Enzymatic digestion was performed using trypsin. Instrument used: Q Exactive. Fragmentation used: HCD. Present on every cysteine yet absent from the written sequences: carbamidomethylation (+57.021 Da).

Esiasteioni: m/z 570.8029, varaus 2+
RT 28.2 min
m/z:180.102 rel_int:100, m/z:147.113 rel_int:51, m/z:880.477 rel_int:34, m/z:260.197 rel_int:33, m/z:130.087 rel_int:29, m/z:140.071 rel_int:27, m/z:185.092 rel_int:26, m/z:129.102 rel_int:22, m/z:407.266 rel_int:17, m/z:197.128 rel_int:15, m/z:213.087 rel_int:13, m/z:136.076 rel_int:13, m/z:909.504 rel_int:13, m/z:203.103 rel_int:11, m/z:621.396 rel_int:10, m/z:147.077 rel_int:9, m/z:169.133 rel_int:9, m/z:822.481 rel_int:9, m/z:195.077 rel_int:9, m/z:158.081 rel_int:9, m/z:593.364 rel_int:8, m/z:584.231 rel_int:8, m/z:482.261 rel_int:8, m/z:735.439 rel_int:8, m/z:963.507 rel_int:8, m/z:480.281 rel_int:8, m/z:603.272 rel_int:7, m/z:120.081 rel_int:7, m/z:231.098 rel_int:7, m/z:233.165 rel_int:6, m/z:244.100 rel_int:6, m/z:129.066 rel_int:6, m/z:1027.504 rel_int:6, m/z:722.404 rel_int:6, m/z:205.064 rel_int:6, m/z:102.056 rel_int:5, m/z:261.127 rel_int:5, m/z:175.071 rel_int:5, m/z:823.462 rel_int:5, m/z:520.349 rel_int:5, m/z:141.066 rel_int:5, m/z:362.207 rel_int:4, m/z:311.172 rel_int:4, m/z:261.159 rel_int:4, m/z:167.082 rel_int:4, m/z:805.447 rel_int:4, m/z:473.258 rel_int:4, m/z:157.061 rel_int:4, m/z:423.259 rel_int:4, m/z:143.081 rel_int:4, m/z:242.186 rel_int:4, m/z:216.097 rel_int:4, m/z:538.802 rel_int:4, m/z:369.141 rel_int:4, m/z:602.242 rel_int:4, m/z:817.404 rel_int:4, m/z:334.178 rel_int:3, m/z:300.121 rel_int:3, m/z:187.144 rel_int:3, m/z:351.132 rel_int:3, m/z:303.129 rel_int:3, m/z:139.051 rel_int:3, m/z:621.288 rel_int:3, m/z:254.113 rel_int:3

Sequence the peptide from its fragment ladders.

The precursor appears at m/z 570.8029 with charge 2+; its neutral mass is 1139.591 Da.

y ladder (C-terminus first), start = water + proton (19.018):
y1 147.113: +128.095 = K
y2 260.197: +113.084 = L/I
y3 423.259: +163.062 = Y
y4 480.281: +57.022 = G
y5 593.364: +113.083 = L/I
y6 722.404: +129.040 = E
y7 823.462: +101.058 = T
y8 880.477: +57.015 = G
y9 1027.504: +147.027 = M(+15.99)
MH+ exceeds the last y ion by 113.09, corresponding to L/I

Sequence matched: IM[Oxidation]GTELGYIK (theoretical mass 1139.590 Da). The ladders do not distinguish L from I.

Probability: 0.99
Labelled peaks: y1 at 147.113 | y2 at 260.197 | y3 at 423.259 | y4 at 480.281 | y5 at 593.364 | y6 at 722.404 | y7 at 823.462 | y8 at 880.477 | y9 at 1027.504 | b2 at 261.127 | y1-H2O at 129.102 | y1-NH3 at 130.087 | y2-H2O at 242.186 | y7-H2O at 805.447 | y9-CH4SO at 963.507 | b2-CH4SO at 197.128 | b8-CH4SO at 817.404 | p-CH4SO++ at 538.802 | internal-LGY at 334.178 | imm(E) at 102.056 | imm(Y) at 136.076